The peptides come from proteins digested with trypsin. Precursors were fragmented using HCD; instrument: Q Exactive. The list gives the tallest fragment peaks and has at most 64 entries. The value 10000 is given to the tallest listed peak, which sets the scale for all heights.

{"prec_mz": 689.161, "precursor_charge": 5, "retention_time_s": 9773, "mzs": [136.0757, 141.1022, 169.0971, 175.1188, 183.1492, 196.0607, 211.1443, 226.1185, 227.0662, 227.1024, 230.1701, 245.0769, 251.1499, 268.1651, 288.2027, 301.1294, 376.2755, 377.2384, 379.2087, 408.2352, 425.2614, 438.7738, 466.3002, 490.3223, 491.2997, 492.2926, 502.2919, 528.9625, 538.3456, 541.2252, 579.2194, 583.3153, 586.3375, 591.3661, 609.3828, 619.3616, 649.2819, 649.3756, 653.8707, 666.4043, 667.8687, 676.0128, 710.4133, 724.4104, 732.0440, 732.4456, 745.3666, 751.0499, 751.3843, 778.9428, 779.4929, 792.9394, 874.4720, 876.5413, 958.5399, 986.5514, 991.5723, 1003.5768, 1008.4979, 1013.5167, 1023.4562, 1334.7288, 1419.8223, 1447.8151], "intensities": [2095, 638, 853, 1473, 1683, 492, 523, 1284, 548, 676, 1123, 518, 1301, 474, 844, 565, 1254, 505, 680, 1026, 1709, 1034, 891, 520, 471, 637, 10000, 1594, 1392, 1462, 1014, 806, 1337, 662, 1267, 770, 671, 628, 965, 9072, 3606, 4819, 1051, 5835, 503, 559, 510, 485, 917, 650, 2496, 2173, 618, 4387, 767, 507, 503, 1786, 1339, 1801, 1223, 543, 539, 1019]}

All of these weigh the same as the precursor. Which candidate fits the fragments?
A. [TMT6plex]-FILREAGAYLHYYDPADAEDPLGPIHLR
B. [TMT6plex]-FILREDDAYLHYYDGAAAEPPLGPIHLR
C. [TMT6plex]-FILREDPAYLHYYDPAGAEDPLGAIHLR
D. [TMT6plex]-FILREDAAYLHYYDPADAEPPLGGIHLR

Which one? C, [TMT6plex]-FILREDPAYLHYYDPAGAEDPLGAIHLR.

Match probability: 0.99
Peak annotations:
m/z 136.0757: imm. Y
m/z 141.1022: int(PA-CO)
m/z 169.0971: int(PA)
m/z 175.1188: y1
m/z 183.1492: int(PL-CO)
m/z 211.1443: int(PL)
m/z 226.1185: int(PAG)
m/z 227.0662: int(ED-H2O)
m/z 230.1701: intact tag
m/z 245.0769: int(ED)
m/z 251.1499: int(LH)
m/z 268.1651: int(PLG)
m/z 288.2027: y2
m/z 301.1294: int(HY)
m/z 377.2384: b1
m/z 379.2087: int(GAIH)
m/z 408.2352: y3-NH3
m/z 425.2614: y3
m/z 438.7738: y8^2+
m/z 490.3223: b2
m/z 502.2919: b6^2+
m/z 528.9625: b11^3+
m/z 538.3456: y4
m/z 541.2252: int(PAGAED)
m/z 579.2194: int(HYYD)
m/z 583.3153: b12^3+
m/z 586.3375: b8^2+
m/z 609.3828: y5
m/z 649.3756: y6-NH3
m/z 666.4043: y6
m/z 667.8687: b9^2+
m/z 676.0128: b14^3+
m/z 724.4104: b10^2+
m/z 732.0440: b16^3+
m/z 745.3666: int(PAYLHY)
m/z 751.0499: b17^3+
m/z 751.3843: b17^3+ M+1
m/z 779.4929: y7
m/z 792.9394: b11^2+
m/z 874.4720: b12^2+
m/z 876.5413: y8
m/z 986.5514: b6-NH3
m/z 991.5723: y9
m/z 1003.5768: b6
m/z 1013.5167: b14^2+
m/z 1334.7288: b9
m/z 1419.8223: a10
m/z 1447.8151: b10